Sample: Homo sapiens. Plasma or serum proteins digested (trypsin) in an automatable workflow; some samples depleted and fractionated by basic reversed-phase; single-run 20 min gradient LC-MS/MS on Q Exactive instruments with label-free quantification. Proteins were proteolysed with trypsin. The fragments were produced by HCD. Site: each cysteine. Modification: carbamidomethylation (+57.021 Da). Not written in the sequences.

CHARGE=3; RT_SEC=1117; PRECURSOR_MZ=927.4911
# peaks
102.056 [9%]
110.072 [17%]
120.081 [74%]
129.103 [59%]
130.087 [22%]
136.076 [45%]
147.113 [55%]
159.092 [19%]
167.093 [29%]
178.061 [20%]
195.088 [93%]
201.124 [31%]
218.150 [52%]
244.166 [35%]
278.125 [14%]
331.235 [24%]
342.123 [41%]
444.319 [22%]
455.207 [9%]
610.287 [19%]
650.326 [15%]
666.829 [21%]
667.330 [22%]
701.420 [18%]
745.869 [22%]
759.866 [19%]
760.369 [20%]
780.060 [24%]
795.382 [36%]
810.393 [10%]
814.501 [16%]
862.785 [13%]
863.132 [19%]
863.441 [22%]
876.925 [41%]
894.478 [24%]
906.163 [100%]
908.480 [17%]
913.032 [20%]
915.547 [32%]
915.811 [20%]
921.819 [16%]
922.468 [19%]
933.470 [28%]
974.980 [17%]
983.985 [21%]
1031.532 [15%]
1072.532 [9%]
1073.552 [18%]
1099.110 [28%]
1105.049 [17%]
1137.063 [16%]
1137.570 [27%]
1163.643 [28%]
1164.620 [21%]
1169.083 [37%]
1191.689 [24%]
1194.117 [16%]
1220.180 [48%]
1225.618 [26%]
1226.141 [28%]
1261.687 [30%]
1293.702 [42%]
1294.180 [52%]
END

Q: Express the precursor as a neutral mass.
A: With 1.00728 as the proton mass, (m/z − 1.00728) × 3 = 2779.451 Da.

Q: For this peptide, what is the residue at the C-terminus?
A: K (lysine).

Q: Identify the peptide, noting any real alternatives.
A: GHM(ox)LENHVERLWAYLTIQELLAK, probability 99%

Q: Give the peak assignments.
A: 102.056 -> Imm-E, 110.072 -> Imm-H, 129.103 -> y1-H2O, 130.087 -> y1-NH3, 136.076 -> Imm-Y, 147.113 -> y1, 159.092 -> Imm-W, 167.093 -> a2, 195.088 -> b2, 201.124 -> y2-NH3, 218.150 -> y2, 278.125 -> b3-CH4SO, 331.235 -> y3, 342.123 -> b3, 444.319 -> y4, 455.207 -> b4, 610.287 -> b10^2, 666.829 -> b11^2, 667.330 -> b11^2 isotope, 701.420 -> y6, 759.866 -> b12^2, 760.369 -> b12^2 isotope, 795.382 -> b13^2, 814.501 -> y7, 876.925 -> b14^2, 906.163 -> p-CH4SO^3, 908.480 -> y22^3, 915.547 -> y8, 921.819 -> p-NH3^3, 933.470 -> b15^2, 974.980 -> b16-H2O^2, 983.985 -> b16^2, 1031.532 -> b17-H2O^2, 1099.110 -> y18^2, 1163.643 -> y19^2, 1169.083 -> b19^2, 1191.689 -> y10, 1220.180 -> y20^2, 1225.618 -> b20^2, 1261.687 -> y21-CH4SO^2, 1293.702 -> y21^2